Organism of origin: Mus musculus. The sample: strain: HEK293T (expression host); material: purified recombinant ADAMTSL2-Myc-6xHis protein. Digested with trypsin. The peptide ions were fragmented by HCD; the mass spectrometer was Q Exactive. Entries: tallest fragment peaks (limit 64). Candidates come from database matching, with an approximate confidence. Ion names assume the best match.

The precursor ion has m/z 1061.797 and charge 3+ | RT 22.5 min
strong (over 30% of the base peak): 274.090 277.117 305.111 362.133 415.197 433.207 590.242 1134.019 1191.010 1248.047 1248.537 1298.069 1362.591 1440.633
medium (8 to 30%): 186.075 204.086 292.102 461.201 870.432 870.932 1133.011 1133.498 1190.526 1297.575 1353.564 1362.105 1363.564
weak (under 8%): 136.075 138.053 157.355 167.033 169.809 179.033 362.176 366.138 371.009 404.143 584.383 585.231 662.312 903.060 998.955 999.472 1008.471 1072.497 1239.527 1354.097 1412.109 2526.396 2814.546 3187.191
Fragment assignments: 1072.497: y9, 870.432: y15(2+), 1133.011: y19(2+), 1190.526: y20(2+), 1248.047: y21(2+), 1297.575: y22(2+), 1362.105: y23(2+), 305.111: b2, 362.133: b3, 461.201: b4, 590.242: b5, 998.955: y17-H2O(2+), 1239.527: y21-NH3(2+), 1353.564: y23-NH3(2+), 277.117: a2, 433.207: a4, 136.075: immonium Y, 870.932: y15(2+)+i, 1298.069: y22(2+)+i
Shortlist:
1) (+26.02)-YDGVEVDDSYC(+57.02)DALTRPEPVHEFC(+57.02)AGR (40%)
Measured neutral mass: 3182.369 Da